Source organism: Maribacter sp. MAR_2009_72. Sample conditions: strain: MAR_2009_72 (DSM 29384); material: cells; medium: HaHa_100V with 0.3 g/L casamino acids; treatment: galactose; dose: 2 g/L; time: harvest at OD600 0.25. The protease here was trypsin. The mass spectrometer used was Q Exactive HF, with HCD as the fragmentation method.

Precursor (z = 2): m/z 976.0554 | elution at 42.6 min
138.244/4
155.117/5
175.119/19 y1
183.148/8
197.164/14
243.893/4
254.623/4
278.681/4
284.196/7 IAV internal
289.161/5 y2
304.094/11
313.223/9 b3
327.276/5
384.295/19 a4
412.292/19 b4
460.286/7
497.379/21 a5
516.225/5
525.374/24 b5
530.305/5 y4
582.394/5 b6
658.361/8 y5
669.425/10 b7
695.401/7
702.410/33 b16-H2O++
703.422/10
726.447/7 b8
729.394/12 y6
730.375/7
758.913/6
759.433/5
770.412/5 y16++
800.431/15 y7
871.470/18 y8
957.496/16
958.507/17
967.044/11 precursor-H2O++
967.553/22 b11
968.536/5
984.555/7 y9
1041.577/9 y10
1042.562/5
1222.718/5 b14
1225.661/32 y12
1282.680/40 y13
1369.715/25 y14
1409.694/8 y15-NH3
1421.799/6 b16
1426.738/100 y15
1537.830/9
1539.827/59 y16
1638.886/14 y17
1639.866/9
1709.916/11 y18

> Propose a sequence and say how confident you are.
{"KIAVIGSGPSGLAAAQQLNR": "99%"}

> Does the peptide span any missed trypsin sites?
Cleavage did not occur after K1; the total is 1.

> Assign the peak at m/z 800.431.
The peak at m/z 800.431 comes from y7, that is, the last 7 residues (AAQQLNR), charge 1+.

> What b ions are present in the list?
b3, b4, b5, b6, b7, b8, b11, b14 and b16.

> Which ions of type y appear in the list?
y1, y2, y4, y5, y6, y7, y8, y9, y10, y12, y13, y14, y15, y16, y17 and y18.